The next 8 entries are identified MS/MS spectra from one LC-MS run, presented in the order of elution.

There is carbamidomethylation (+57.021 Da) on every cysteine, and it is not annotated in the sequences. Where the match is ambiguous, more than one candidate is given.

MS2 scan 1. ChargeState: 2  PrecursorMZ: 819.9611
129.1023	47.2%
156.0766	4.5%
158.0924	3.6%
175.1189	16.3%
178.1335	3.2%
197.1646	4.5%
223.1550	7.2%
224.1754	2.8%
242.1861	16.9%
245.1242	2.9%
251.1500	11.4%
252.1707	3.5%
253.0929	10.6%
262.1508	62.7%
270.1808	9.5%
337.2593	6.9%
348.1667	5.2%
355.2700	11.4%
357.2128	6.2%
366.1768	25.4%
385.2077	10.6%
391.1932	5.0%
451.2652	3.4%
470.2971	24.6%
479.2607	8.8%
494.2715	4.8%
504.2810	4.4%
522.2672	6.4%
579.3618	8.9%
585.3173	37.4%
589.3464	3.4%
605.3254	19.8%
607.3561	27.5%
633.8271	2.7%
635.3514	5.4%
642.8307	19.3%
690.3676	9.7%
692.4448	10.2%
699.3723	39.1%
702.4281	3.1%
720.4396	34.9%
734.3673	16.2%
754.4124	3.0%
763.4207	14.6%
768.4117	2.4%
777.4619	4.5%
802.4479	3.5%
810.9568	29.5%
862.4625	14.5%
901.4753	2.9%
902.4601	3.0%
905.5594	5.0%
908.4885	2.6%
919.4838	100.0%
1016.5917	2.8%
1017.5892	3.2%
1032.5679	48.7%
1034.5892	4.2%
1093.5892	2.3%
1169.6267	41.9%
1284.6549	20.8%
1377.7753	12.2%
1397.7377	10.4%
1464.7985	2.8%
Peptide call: LKLDHLGKETLESR, probability 0.99
Molecular formula: C71H123N21O23
Explained intensity: 87%
Backbone bonds with an ion: 13 of 13
Organism: Aliivibrio salmonicida
Explained peaks:
129.1023	47.2% n/a
156.0766	4.5% n/a
158.0924	3.6% y1-NH3
175.1189	16.3% y1
178.1335	3.2% n/a
197.1646	4.5% n/a
223.1550	7.2% int HL-CO
224.1754	2.8% b2-H2O
242.1861	16.9% b2
245.1242	2.9% y2-NH3
251.1500	11.4% int HL
252.1707	3.5% n/a
253.0929	10.6% int DH
262.1508	62.7% y2
270.1808	9.5% n/a
337.2593	6.9% b3-H2O
348.1667	5.2% n/a
355.2700	11.4% b3
357.2128	6.2% int KLD
366.1768	25.4% int LDH
385.2077	10.6% n/a
391.1932	5.0% y3
451.2652	3.4% n/a
470.2971	24.6% b4
479.2607	8.8% int LDHL
494.2715	4.8% int KLDH
504.2810	4.4% y4
522.2672	6.4% n/a
579.3618	8.9% a5
585.3173	37.4% y10++
589.3464	3.4% b5-H2O
605.3254	19.8% y5
607.3561	27.5% b5
633.8271	2.7% y11-H2O++
635.3514	5.4% n/a
642.8307	19.3% y11++
690.3676	9.7% y12-H2O++
692.4448	10.2% a6
699.3723	39.1% y12++
702.4281	3.1% b6-H2O
720.4396	34.9% b6
734.3673	16.2% y6
754.4124	3.0% y13-H2O++
763.4207	14.6% y13++
768.4117	2.4% n/a
777.4619	4.5% b7
802.4479	3.5% n/a
810.9568	29.5% prec-H2O++
862.4625	14.5% y7
901.4753	2.9% y8-H2O
902.4601	3.0% y8-NH3
905.5594	5.0% b8
908.4885	2.6% n/a
919.4838	100.0% y8
1016.5917	2.8% b9-H2O
1017.5892	3.2% b9-H2O iso1
1032.5679	48.7% y9
1034.5892	4.2% b9
1093.5892	2.3% n/a
1169.6267	41.9% y10
1284.6549	20.8% y11
1377.7753	12.2% b12
1397.7377	10.4% y12
1464.7985	2.8% b13

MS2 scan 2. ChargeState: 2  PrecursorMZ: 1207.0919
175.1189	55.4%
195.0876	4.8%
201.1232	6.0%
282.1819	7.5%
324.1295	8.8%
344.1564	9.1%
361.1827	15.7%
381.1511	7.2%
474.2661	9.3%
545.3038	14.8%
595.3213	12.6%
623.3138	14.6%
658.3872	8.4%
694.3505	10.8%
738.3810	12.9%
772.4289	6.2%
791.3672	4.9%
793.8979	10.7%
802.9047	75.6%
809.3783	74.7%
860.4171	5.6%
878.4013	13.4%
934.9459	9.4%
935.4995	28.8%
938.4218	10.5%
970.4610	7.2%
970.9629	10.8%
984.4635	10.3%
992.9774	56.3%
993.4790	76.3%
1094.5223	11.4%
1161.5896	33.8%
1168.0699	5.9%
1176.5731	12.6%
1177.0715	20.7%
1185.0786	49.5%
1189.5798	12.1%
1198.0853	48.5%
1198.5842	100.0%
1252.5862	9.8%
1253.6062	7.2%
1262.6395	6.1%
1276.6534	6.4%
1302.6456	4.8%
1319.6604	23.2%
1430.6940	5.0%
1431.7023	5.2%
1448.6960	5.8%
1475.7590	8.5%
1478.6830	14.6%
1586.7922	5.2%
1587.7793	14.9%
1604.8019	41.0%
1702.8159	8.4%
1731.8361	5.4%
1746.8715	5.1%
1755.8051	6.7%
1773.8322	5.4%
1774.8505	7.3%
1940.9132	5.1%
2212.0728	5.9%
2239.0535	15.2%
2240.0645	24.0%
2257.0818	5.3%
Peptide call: VTVEGHADERGTPEYNIALGER, probability 0.99
Molecular formula: C102H161N31O37
Explained intensity: 86%
Backbone bonds with an ion: 16 of 21
Organism: Aliivibrio salmonicida
Explained peaks:
175.1189	55.4% y1
195.0876	4.8% int GH
201.1232	6.0% b2
282.1819	7.5% b3-H2O
324.1295	8.8% int EGH
344.1564	9.1% y3-NH3
361.1827	15.7% y3
381.1511	7.2% int GHAD
474.2661	9.3% y4
545.3038	14.8% y5
595.3213	12.6% a6
623.3138	14.6% b6
658.3872	8.4% y6
694.3505	10.8% b7
738.3810	12.9% y13++
772.4289	6.2% y7
791.3672	4.9% b8-H2O
793.8979	10.7% y14-H2O++
802.9047	75.6% y14++
809.3783	74.7% b8
860.4171	5.6% y15++
878.4013	13.4% b16++
934.9459	9.4% b17++
935.4995	28.8% y8
938.4218	10.5% b9
970.4610	7.2% b18++
970.9629	10.8% b18++ iso1
984.4635	10.3% y18-NH3++
992.9774	56.3% y18++
993.4790	76.3% y18++ iso1
1094.5223	11.4% b10
1161.5896	33.8% y10
1168.0699	5.9% n/a
1176.5731	12.6% n/a
1177.0715	20.7% n/a
1185.0786	49.5% n/a
1189.5798	12.1% n/a
1198.0853	48.5% prec-H2O++
1198.5842	100.0% prec-NH3++
1252.5862	9.8% b12
1253.6062	7.2% n/a
1262.6395	6.1% y11
1276.6534	6.4% n/a
1302.6456	4.8% n/a
1319.6604	23.2% y12
1430.6940	5.0% n/a
1431.7023	5.2% n/a
1448.6960	5.8% n/a
1475.7590	8.5% y13
1478.6830	14.6% b14
1586.7922	5.2% y14-H2O
1587.7793	14.9% y14-NH3
1604.8019	41.0% y14
1702.8159	8.4% y15-NH3
1731.8361	5.4% n/a
1746.8715	5.1% n/a
1755.8051	6.7% b16
1773.8322	5.4% y16-NH3
1774.8505	7.3% y16-NH3 iso1
1940.9132	5.1% n/a
2212.0728	5.9% n/a
2239.0535	15.2% b21
2240.0645	24.0% b21 iso1
2257.0818	5.3% n/a

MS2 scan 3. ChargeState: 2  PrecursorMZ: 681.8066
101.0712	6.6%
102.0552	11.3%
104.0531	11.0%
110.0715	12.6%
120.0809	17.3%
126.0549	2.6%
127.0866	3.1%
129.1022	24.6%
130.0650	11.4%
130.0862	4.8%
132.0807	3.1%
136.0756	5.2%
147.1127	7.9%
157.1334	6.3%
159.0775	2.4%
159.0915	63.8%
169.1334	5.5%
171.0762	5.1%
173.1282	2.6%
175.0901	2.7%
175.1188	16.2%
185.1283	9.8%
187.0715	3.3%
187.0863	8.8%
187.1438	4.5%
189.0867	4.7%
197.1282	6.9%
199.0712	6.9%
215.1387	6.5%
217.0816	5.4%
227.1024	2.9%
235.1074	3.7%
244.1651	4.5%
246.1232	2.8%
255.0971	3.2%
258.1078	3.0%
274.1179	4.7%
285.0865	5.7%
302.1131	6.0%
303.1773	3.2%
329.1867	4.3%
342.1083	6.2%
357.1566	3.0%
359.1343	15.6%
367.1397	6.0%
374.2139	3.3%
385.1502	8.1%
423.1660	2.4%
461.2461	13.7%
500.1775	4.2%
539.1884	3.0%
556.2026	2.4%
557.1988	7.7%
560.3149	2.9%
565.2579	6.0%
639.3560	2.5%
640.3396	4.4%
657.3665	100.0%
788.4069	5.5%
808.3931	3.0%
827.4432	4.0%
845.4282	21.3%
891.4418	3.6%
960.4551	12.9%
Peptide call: ESWDGMPVSAQR, probability 0.99
Molecular formula: C57H87N17O20S
Explained intensity: 65%
Backbone bonds with an ion: 10 of 11
Organism: Aliivibrio salmonicida
Explained peaks:
101.0712	6.6% Q immonium
102.0552	11.3% a1
104.0531	11.0% M immonium
110.0715	12.6% n/a
120.0809	17.3% n/a
126.0549	2.6% n/a
127.0866	3.1% n/a
129.1022	24.6% n/a
130.0650	11.4% n/a
130.0862	4.8% n/a
132.0807	3.1% n/a
136.0756	5.2% n/a
147.1127	7.9% n/a
157.1334	6.3% n/a
159.0775	2.4% int SA
159.0915	63.8% W immonium
169.1334	5.5% int PV-CO
171.0762	5.1% n/a
173.1282	2.6% n/a
175.0901	2.7% n/a
175.1188	16.2% y1
185.1283	9.8% n/a
187.0715	3.3% n/a
187.0863	8.8% n/a
187.1438	4.5% n/a
189.0867	4.7% a2
197.1282	6.9% int PV
199.0712	6.9% b2-H2O
215.1387	6.5% n/a
217.0816	5.4% b2
227.1024	2.9% n/a
235.1074	3.7% n/a
244.1651	4.5% n/a
246.1232	2.8% int SW-CO
255.0971	3.2% n/a
258.1078	3.0% n/a
274.1179	4.7% int SW
285.0865	5.7% n/a
302.1131	6.0% int WD
303.1773	3.2% y2
329.1867	4.3% y6++
342.1083	6.2% n/a
357.1566	3.0% n/a
359.1343	15.6% int WDG
367.1397	6.0% n/a
374.2139	3.3% y3
385.1502	8.1% b3-H2O
423.1660	2.4% n/a
461.2461	13.7% y4
500.1775	4.2% b4-H2O
539.1884	3.0% n/a
556.2026	2.4% n/a
557.1988	7.7% b5-H2O
560.3149	2.9% y5
565.2579	6.0% y10-NH3++
639.3560	2.5% y6-H2O
640.3396	4.4% y6-NH3
657.3665	100.0% y6
788.4069	5.5% y7
808.3931	3.0% n/a
827.4432	4.0% n/a
845.4282	21.3% y8
891.4418	3.6% n/a
960.4551	12.9% y9

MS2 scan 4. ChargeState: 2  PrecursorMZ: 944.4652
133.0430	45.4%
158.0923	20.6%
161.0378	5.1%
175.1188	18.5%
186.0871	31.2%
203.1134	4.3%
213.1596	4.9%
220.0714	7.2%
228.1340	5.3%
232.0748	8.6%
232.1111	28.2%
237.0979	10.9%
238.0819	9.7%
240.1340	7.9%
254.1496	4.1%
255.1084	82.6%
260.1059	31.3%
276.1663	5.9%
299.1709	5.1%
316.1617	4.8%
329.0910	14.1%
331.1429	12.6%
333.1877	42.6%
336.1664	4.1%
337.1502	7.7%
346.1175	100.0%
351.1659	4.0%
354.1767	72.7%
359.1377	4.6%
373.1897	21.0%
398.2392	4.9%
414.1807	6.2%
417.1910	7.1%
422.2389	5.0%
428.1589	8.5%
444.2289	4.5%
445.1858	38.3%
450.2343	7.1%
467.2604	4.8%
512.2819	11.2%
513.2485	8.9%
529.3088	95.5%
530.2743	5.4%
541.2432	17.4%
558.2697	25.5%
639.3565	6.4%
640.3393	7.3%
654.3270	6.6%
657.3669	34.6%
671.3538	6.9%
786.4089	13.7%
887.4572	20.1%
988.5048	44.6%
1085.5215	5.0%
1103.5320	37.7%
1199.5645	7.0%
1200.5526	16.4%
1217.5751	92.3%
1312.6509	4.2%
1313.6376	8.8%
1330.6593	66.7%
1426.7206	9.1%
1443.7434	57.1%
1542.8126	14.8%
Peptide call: NACVLLNDTTEQPVGTR, probability 0.99
Molecular formula: C77H130N24O29S
Explained intensity: 80%
Backbone bonds with an ion: 14 of 16
Organism: Aliivibrio salmonicida
Explained peaks:
133.0430	45.4% C(cam) immonium
158.0923	20.6% a2
161.0378	5.1% n/a
175.1188	18.5% y1
186.0871	31.2% b2
203.1134	4.3% n/a
213.1596	4.9% int VL
220.0714	7.2% n/a
228.1340	5.3% int LN
232.0748	8.6% int AC
232.1111	28.2% int CV-CO
237.0979	10.9% n/a
238.0819	9.7% n/a
240.1340	7.9% n/a
254.1496	4.1% int PVG
255.1084	82.6% n/a
260.1059	31.3% int CV
276.1663	5.9% y2
299.1709	5.1% n/a
316.1617	4.8% y3-NH3
329.0910	14.1% b3-NH3
331.1429	12.6% int ACV
333.1877	42.6% y3
336.1664	4.1% n/a
337.1502	7.7% n/a
346.1175	100.0% b3
351.1659	4.0% n/a
354.1767	72.7% n/a
359.1377	4.6% n/a
373.1897	21.0% int CVL
398.2392	4.9% n/a
414.1807	6.2% n/a
417.1910	7.1% a4
422.2389	5.0% n/a
428.1589	8.5% b4-NH3
444.2289	4.5% y8++
445.1858	38.3% b4
450.2343	7.1% n/a
467.2604	4.8% n/a
512.2819	11.2% y5-NH3
513.2485	8.9% n/a
529.3088	95.5% y5
530.2743	5.4% a5
541.2432	17.4% b5-NH3
558.2697	25.5% b5
639.3565	6.4% y6-H2O
640.3393	7.3% y6-NH3
654.3270	6.6% b6-NH3
657.3669	34.6% y6
671.3538	6.9% b6
786.4089	13.7% y7
887.4572	20.1% y8
988.5048	44.6% y9
1085.5215	5.0% y10-H2O
1103.5320	37.7% y10
1199.5645	7.0% y11-H2O
1200.5526	16.4% y11-NH3
1217.5751	92.3% y11
1312.6509	4.2% y12-H2O
1313.6376	8.8% y12-NH3
1330.6593	66.7% y12
1426.7206	9.1% y13-NH3
1443.7434	57.1% y13
1542.8126	14.8% y14

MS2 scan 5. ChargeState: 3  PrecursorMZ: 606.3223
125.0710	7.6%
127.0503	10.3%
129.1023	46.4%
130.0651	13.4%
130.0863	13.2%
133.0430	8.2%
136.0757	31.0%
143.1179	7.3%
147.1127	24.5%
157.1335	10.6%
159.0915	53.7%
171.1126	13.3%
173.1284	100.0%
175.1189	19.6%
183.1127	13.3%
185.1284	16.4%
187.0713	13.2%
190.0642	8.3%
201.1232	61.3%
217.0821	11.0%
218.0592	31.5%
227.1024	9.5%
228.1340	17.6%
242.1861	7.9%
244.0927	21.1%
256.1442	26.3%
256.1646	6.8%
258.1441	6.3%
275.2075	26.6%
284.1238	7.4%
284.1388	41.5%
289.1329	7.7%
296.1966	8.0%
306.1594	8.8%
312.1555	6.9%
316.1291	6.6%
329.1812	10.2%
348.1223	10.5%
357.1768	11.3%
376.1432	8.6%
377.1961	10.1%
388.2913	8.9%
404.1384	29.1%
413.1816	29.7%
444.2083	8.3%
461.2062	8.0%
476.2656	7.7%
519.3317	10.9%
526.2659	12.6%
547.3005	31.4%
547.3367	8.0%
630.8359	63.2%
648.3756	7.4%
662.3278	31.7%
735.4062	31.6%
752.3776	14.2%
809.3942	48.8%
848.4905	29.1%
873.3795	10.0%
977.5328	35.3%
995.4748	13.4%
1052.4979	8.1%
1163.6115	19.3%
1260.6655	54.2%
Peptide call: ISLGGEPWELSEMIKK, probability 0.99
Molecular formula: C82H133N19O25S
Explained intensity: 68%
Backbone bonds with an ion: 12 of 15
Organism: Aliivibrio salmonicida
Explained peaks:
125.0710	7.6% n/a
127.0503	10.3% n/a
129.1023	46.4% y1-H2O
130.0651	13.4% n/a
130.0863	13.2% y1-NH3
133.0430	8.2% n/a
136.0757	31.0% n/a
143.1179	7.3% int LG-CO
147.1127	24.5% y1
157.1335	10.6% n/a
159.0915	53.7% W immonium
171.1126	13.3% int LG
173.1284	100.0% a2
175.1189	19.6% n/a
183.1127	13.3% b2-H2O
185.1284	16.4% n/a
187.0713	13.2% int GE
190.0642	8.3% n/a
201.1232	61.3% b2
217.0821	11.0% int SE
218.0592	31.5% n/a
227.1024	9.5% int EP
228.1340	17.6% int LGG
242.1861	7.9% int IK
244.0927	21.1% int GGE
256.1442	26.3% int PW-CO
256.1646	6.8% n/a
258.1441	6.3% int SLG
275.2075	26.6% y2
284.1238	7.4% int GEP
284.1388	41.5% int PW
289.1329	7.7% n/a
296.1966	8.0% b3-H2O
306.1594	8.8% n/a
312.1555	6.9% n/a
316.1291	6.6% int WE
329.1812	10.2% n/a
348.1223	10.5% int SEM
357.1768	11.3% int LGGE
376.1432	8.6% n/a
377.1961	10.1% n/a
388.2913	8.9% y3
404.1384	29.1% n/a
413.1816	29.7% int EPW
444.2083	8.3% n/a
461.2062	8.0% int LSEM
476.2656	7.7% n/a
519.3317	10.9% y4
526.2659	12.6% int PWEL
547.3005	31.4% n/a
547.3367	8.0% n/a
630.8359	63.2% y10++
648.3756	7.4% y5
662.3278	31.7% n/a
735.4062	31.6% y6
752.3776	14.2% y13++
809.3942	48.8% n/a
848.4905	29.1% y7
873.3795	10.0% n/a
977.5328	35.3% y8
995.4748	13.4% n/a
1052.4979	8.1% n/a
1163.6115	19.3% y9
1260.6655	54.2% y10

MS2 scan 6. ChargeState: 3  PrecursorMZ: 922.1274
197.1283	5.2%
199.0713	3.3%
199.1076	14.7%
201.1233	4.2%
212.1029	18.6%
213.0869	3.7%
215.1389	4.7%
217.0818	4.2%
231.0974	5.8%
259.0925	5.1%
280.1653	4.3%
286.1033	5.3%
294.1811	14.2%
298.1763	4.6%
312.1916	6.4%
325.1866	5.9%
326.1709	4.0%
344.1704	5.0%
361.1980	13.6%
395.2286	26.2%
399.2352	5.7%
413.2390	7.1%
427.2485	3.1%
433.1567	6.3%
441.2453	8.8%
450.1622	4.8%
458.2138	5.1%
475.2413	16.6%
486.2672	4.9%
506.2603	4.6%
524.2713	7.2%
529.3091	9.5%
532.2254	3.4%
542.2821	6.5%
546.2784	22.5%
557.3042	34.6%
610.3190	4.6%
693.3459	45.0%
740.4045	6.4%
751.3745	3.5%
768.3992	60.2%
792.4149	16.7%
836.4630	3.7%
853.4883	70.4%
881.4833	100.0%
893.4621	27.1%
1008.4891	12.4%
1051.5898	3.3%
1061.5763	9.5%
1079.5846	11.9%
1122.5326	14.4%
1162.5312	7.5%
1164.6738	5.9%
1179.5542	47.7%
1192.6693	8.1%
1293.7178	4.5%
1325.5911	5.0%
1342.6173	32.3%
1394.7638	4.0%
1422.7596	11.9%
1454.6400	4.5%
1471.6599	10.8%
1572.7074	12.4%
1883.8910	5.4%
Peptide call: RLESAPNIPTLTEYGNDTVFANWR, probability 0.99
Molecular formula: C123H186N34O39
Explained intensity: 90%
Backbone bonds with an ion: 18 of 23
Organism: Aliivibrio salmonicida
Explained peaks:
197.1283	5.2% int TL-H2O
199.0713	3.3% int ES-H2O
199.1076	14.7% int PT
201.1233	4.2% int TV
212.1029	18.6% int PN
213.0869	3.7% int TE-H2O
215.1389	4.7% int TL
217.0818	4.2% int ES
231.0974	5.8% int TE
259.0925	5.1% n/a
280.1653	4.3% n/a
286.1033	5.3% n/a
294.1811	14.2% int IPT-H2O
298.1763	4.6% n/a
312.1916	6.4% int IPT
325.1866	5.9% int PNI
326.1709	4.0% n/a
344.1704	5.0% y2-NH3
361.1980	13.6% y2
395.2286	26.2% n/a
399.2352	5.7% b3
413.2390	7.1% int PTLT
427.2485	3.1% n/a
433.1567	6.3% n/a
441.2453	8.8% b8++
450.1622	4.8% int YGND
458.2138	5.1% y3-NH3
475.2413	16.6% y3
486.2672	4.9% b4
506.2603	4.6% n/a
524.2713	7.2% n/a
529.3091	9.5% a5
532.2254	3.4% n/a
542.2821	6.5% int PTLTE
546.2784	22.5% y4
557.3042	34.6% b5
610.3190	4.6% n/a
693.3459	45.0% y5
740.4045	6.4% a7
751.3745	3.5% b7-NH3
768.3992	60.2% b7
792.4149	16.7% y6
836.4630	3.7% n/a
853.4883	70.4% a8
881.4833	100.0% b8
893.4621	27.1% y7
1008.4891	12.4% y8
1051.5898	3.3% a10
1061.5763	9.5% b10-H2O
1079.5846	11.9% b10
1122.5326	14.4% y9
1162.5312	7.5% y10-NH3
1164.6738	5.9% a11
1179.5542	47.7% y10
1192.6693	8.1% b11
1293.7178	4.5% b12
1325.5911	5.0% y11-NH3
1342.6173	32.3% y11
1394.7638	4.0% a13
1422.7596	11.9% b13
1454.6400	4.5% y12-NH3
1471.6599	10.8% y12
1572.7074	12.4% y13
1883.8910	5.4% y16

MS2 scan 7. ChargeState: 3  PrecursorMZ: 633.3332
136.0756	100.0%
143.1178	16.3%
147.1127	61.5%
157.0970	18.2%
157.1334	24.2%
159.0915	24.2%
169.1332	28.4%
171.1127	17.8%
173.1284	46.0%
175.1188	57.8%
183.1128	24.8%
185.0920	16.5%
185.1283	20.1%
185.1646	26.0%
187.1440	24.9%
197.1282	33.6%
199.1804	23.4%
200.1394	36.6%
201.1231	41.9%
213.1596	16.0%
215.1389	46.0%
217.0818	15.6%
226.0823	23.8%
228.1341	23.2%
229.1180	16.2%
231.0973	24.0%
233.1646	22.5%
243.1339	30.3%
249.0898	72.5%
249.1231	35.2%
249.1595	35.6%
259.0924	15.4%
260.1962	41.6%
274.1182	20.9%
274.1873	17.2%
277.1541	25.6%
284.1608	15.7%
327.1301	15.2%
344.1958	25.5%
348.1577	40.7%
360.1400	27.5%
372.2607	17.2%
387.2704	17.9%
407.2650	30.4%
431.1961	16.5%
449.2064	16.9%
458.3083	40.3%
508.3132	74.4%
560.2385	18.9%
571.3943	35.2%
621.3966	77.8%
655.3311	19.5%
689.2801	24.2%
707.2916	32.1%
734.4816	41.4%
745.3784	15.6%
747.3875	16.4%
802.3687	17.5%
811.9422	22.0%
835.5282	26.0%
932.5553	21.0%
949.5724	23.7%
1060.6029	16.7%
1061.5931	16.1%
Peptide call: M(ox)TVTEEIENTLLTFIK, probability 0.99
Molecular formula: C84H140N18O29S
Explained intensity: 38%
Backbone bonds with an ion: 12 of 15
Organism: Aliivibrio salmonicida
Explained peaks:
136.0756	100.0% n/a
143.1178	16.3% n/a
147.1127	61.5% y1
157.0970	18.2% n/a
157.1334	24.2% n/a
159.0915	24.2% n/a
169.1332	28.4% n/a
171.1127	17.8% n/a
173.1284	46.0% n/a
175.1188	57.8% n/a
183.1128	24.8% n/a
185.0920	16.5% b2-CH4SO
185.1283	20.1% n/a
185.1646	26.0% n/a
187.1440	24.9% n/a
197.1282	33.6% n/a
199.1804	23.4% n/a
200.1394	36.6% n/a
201.1231	41.9% n/a
213.1596	16.0% n/a
215.1389	46.0% n/a
217.0818	15.6% n/a
226.0823	23.8% n/a
228.1341	23.2% n/a
229.1180	16.2% n/a
231.0973	24.0% n/a
233.1646	22.5% n/a
243.1339	30.3% n/a
249.0898	72.5% b2
249.1231	35.2% n/a
249.1595	35.6% n/a
259.0924	15.4% n/a
260.1962	41.6% y2
274.1182	20.9% n/a
274.1873	17.2% n/a
277.1541	25.6% n/a
284.1608	15.7% b3-CH4SO
327.1301	15.2% n/a
344.1958	25.5% n/a
348.1577	40.7% b3
360.1400	27.5% int TEE
372.2607	17.2% n/a
387.2704	17.9% n/a
407.2650	30.4% y3
431.1961	16.5% b4-H2O
449.2064	16.9% b4
458.3083	40.3% n/a
508.3132	74.4% y4
560.2385	18.9% b5-H2O
571.3943	35.2% n/a
621.3966	77.8% y5
655.3311	19.5% n/a
689.2801	24.2% b6-H2O
707.2916	32.1% b6
734.4816	41.4% y6
745.3784	15.6% n/a
747.3875	16.4% n/a
802.3687	17.5% b7-H2O
811.9422	22.0% n/a
835.5282	26.0% y7
932.5553	21.0% n/a
949.5724	23.7% y8
1060.6029	16.7% y9-H2O
1061.5931	16.1% y9-NH3

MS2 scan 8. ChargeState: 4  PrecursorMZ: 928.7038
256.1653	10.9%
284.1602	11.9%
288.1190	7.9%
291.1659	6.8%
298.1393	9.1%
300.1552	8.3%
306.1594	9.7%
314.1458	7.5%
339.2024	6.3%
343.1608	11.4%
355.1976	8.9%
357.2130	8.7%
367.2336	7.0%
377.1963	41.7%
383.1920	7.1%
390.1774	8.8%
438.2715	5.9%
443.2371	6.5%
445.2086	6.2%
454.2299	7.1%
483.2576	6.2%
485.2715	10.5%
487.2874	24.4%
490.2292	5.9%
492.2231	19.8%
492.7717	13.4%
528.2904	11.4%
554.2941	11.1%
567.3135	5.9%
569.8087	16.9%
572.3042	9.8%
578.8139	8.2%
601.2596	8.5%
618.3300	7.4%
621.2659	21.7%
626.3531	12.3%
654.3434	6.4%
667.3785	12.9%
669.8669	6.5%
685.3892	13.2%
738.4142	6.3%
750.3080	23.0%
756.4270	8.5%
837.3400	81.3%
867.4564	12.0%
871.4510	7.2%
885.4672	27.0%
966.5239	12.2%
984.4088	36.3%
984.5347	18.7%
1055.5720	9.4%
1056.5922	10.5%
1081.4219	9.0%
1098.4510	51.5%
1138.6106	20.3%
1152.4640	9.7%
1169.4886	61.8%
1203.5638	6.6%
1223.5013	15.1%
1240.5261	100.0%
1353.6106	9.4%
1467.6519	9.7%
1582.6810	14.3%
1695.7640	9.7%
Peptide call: LAATQSIAEVATLSAEANQFLDNIAANFSEEDAMR, probability 0.99
Molecular formula: C158H251N43O58S
Explained intensity: 77%
Backbone bonds with an ion: 23 of 34
Organism: Aliivibrio salmonicida
Explained peaks:
256.1653	10.9% b3
284.1602	11.9% n/a
288.1190	7.9% int SAE
291.1659	6.8% n/a
298.1393	9.1% n/a
300.1552	8.3% int AEV
306.1594	9.7% y2
314.1458	7.5% int ANQ
339.2024	6.3% b4-H2O
343.1608	11.4% int LDN
355.1976	8.9% n/a
357.2130	8.7% b4
367.2336	7.0% n/a
377.1963	41.7% y3
383.1920	7.1% n/a
390.1774	8.8% int NQF
438.2715	5.9% n/a
443.2371	6.5% n/a
445.2086	6.2% n/a
454.2299	7.1% n/a
483.2576	6.2% n/a
485.2715	10.5% b5
487.2874	24.4% n/a
490.2292	5.9% int FLDN
492.2231	19.8% y4
492.7717	13.4% n/a
528.2904	11.4% n/a
554.2941	11.1% b6-H2O
567.3135	5.9% n/a
569.8087	16.9% n/a
572.3042	9.8% b6
578.8139	8.2% n/a
601.2596	8.5% n/a
618.3300	7.4% n/a
621.2659	21.7% y5
626.3531	12.3% n/a
654.3434	6.4% n/a
667.3785	12.9% b7-H2O
669.8669	6.5% n/a
685.3892	13.2% b7
738.4142	6.3% b8-H2O
750.3080	23.0% y6
756.4270	8.5% b8
837.3400	81.3% y7
867.4564	12.0% b9-H2O
871.4510	7.2% n/a
885.4672	27.0% b9
966.5239	12.2% b10-H2O
984.4088	36.3% y8
984.5347	18.7% b10
1055.5720	9.4% b11
1056.5922	10.5% n/a
1081.4219	9.0% y9-NH3
1098.4510	51.5% y9
1138.6106	20.3% b12-H2O
1152.4640	9.7% y10-NH3
1169.4886	61.8% y10
1203.5638	6.6% n/a
1223.5013	15.1% y11-NH3
1240.5261	100.0% y11
1353.6106	9.4% y12
1467.6519	9.7% y13
1582.6810	14.3% y14
1695.7640	9.7% y15

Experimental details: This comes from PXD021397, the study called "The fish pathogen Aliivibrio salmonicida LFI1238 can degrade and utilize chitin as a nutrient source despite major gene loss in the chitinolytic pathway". The sample was taken from Aliivibrio salmonicida LFI1238. Conditions of this sample: strain: LFI1238; medium: minimal medium with 1% beta-chitin as sole carbon source; time: mid-exponential phase. Digestion was done with trypsin. Setup: Q Exactive, HCD.